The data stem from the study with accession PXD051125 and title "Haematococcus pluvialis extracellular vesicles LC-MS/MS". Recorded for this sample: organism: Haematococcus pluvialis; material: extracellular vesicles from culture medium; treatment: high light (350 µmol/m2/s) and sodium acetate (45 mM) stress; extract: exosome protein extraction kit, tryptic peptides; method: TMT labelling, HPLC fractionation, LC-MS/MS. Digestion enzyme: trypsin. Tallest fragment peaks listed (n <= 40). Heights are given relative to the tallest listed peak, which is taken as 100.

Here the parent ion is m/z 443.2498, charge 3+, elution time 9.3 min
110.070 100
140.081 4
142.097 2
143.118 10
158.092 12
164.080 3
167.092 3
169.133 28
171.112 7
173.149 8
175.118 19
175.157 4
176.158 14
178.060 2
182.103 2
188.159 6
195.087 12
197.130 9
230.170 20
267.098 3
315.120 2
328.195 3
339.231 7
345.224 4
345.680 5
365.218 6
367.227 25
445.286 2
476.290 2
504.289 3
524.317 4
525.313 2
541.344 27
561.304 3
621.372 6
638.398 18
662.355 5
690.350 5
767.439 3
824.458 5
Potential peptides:
  [+229.1629]-HHGEPPVAVR, probability 99%
Modified residues: a TMT 6/10/11-plex tag on the N-terminus | Chemical formula: C56[13C]4H95N18[15N]O15 | Matched intensity: 87% | Backbone bonds with an ion: 7 of 9 | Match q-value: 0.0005 | From protein: D-isomer specific 2-hydroxyacid dehydrogenase NAD-binding domain-containing protein (HaLaN_00704, A0A699Y7I6) | Observed mass: 1326.728 Da | Residues whose order the peaks leave open: P6-V7, A8-V9
Peak labels:
110.070: imm(H)
143.118: internal VA-CO
158.092: y1-NH3
167.092: internal HG-CO
169.133: internal PV-CO
171.112: internal VA
175.118: y1
195.087: internal HG
197.130: internal PV
230.170: cleaved tag
328.195: y3-NH3
339.231: a1
345.224: y3
345.680: b4++
365.218: internal PPVA
367.227: b1
476.290: a2
504.289: b2
524.317: y5-NH3
541.344: y5
561.304: b3
621.372: y6-NH3
638.398: y6
662.355: a4
690.350: b4
767.439: y7
824.458: y8